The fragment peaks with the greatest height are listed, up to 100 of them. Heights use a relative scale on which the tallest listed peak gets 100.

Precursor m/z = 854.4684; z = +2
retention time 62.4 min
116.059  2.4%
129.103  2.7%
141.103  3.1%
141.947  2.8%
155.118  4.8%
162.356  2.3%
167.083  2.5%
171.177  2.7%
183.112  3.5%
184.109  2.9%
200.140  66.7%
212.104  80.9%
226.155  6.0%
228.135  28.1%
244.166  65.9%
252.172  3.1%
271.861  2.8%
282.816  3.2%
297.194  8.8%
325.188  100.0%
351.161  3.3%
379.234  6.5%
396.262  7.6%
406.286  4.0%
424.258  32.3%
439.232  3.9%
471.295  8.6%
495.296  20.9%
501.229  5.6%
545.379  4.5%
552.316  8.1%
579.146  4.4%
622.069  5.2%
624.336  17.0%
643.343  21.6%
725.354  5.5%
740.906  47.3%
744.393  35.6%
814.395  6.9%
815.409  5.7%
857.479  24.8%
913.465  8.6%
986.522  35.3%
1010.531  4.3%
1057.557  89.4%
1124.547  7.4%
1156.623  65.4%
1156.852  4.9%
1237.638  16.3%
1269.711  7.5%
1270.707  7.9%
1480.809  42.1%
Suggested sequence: NIPNIVAELTGDNIPK, probability 0.99
Intensity explained: 88%
Cleavages seen: 11 of 15
From protein: Neuroendocrine protein 7B2 (SCG5, P05408)
Position in protein: 90-105
Organism: Homo sapiens
Measured neutral mass: 1706.922 Da
Fragment matches: 244.166 (y2), 471.295 (y4), 643.343 (y6), 744.393 (y7), 857.479 (y8), 986.522 (y9), 1057.557 (y10), 1156.623 (y11), 1269.711 (y12), 1480.809 (y14), 740.906 (y14++), 228.135 (b2), 325.188 (b3), 439.232 (b4), 552.316 (b5), 1237.638 (b12), 129.103 (y1-H2O), 226.155 (y2-H2O), 200.140 (a2), 297.194 (a3), 184.109 (internal PN-CO), 212.104 (internal PN), 424.258 (internal PNIV), 495.296 (internal PNIVA), 624.336 (internal PNIVAE), 1270.707 (y12 M+1)

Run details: The sample originates from Homo sapiens. The technique used to fragment the peptides was HCD.